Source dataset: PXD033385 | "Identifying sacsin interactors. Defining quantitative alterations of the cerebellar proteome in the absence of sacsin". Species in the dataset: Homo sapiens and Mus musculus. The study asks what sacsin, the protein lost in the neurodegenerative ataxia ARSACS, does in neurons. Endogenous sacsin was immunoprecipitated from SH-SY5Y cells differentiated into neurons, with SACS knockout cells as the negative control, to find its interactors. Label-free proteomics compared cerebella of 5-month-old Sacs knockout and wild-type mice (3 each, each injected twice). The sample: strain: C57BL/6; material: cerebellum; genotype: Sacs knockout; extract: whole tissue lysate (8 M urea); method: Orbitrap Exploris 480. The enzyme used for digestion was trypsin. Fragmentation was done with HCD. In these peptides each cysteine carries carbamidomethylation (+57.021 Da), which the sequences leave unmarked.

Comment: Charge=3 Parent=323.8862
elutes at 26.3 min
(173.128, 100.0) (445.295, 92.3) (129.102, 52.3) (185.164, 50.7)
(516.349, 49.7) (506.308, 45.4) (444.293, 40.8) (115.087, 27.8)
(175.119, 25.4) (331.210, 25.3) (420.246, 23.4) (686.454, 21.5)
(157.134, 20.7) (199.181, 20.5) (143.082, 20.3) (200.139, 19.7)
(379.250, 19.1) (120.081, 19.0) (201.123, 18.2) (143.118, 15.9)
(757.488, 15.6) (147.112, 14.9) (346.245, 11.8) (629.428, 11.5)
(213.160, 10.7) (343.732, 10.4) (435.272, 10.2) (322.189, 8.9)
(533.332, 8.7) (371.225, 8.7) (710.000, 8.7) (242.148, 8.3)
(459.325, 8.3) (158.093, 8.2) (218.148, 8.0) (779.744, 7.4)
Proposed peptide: VIAGIGLAKK (98%)
Chemical formula: C45H84N12O11; Calculated monoisotopic mass: 968.6383 Da; Explained intensity: 33%; Cleavages seen: 7 of 9; Stretches of unproven order: V1-I2, A8-K9
Peak assignments: 147.112 is y1; 346.245 is y3; 459.325 is y4; 516.349 is y5; 629.428 is y6; 686.454 is y7; 343.732 is y7(2+); 757.488 is y8; 379.250 is y8(2+); 213.160 is b2; 129.102 is y1-H2O; 185.164 is a2; 242.148 is internal-IAG